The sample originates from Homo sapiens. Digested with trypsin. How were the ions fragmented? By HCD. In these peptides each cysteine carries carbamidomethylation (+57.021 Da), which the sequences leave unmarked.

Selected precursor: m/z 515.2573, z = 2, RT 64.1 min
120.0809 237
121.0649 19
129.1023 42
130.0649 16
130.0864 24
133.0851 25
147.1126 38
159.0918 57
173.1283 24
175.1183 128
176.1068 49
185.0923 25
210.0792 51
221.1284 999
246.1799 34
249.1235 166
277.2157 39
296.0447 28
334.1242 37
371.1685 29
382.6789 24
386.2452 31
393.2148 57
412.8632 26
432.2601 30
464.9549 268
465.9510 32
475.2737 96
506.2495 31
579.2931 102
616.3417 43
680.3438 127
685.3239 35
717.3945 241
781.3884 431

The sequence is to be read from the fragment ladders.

The 2+ precursor ion, m/z 515.2573, has neutral mass 1028.500 Da.

y ions: C-terminus first, starting mass water plus a proton (19.018):
y1 147.1126: +128.0948 = K
y2 246.1799: +99.0673 = V
y3 393.2148: +147.0349 = M(+15.99)
y4 579.2931: +186.0783 = W
y5 680.3438: +101.0507 = T
y6 781.3884: +101.0446 = T
From the last y ion up to MH+: 248.12 = possibly F + T (order not shown)

Partial sequence: <248.12>TTWM[Oxidation]VK.

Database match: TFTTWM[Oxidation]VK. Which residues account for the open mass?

Gap 248.12 -> TF (248.116)
The whole peptide comes to 1028.500 Da, against 1028.500 measured.

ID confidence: 0.99
Fragment assignments: 221.1284 a2+, 781.3884 y6+, 717.3945 y6-CH4SO+, 120.0809 imm(F), 249.1235 b2+, 680.3438 y5+, 579.2931 y4+, 159.0918 imm(W), 393.2148 y3+, 616.3417 y5-CH4SO+, 129.1023 y1-H2O+, 147.1126 y1+, 246.1799 y2+, 506.2495 prec-H2O++, 130.0864 y1-NH3+